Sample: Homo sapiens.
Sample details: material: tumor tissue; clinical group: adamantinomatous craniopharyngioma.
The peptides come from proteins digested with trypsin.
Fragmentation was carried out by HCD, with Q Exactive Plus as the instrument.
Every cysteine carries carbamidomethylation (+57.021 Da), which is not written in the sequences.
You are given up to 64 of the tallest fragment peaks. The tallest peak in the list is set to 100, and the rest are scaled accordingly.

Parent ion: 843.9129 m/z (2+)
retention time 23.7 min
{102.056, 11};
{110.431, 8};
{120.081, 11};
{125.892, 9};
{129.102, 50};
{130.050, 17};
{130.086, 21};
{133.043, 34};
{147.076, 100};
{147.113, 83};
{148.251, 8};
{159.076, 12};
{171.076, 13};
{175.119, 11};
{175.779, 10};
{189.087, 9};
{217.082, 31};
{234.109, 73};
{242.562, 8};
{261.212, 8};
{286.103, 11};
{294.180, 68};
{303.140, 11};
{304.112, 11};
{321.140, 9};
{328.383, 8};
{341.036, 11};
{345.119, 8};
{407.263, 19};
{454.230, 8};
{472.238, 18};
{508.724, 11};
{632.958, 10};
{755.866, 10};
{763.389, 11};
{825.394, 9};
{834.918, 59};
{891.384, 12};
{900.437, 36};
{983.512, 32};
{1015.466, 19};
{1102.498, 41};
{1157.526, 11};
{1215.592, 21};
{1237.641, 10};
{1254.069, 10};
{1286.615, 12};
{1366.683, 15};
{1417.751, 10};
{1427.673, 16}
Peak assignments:
- y1, 147.113
- y6, 763.389
- y7, 900.437
- y8, 1015.466
- y9, 1102.498
- y10, 1215.592
- y11, 1286.615
- b2, 159.076
- b5, 472.238
- y1-H2O, 129.102
- y1-NH3, 130.086
- y13-H2O^2, 755.866
- b5-H2O, 454.230
- immonium E, 102.056
Peptide: TGLEAISN(deam)HKETEEK
Confidence: 0.99
Competing matches: -
Explained intensity: 33%
Backbone bonds with an ion: 8 of 14
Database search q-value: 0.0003
Protein match: SPARC-like protein 1 (SPARCL1, Q14515)
Organism: Homo sapiens
Measured neutral mass: 1685.811 Da
Residues whose order the peaks leave open: T1-G2, L3-E4, K10-E14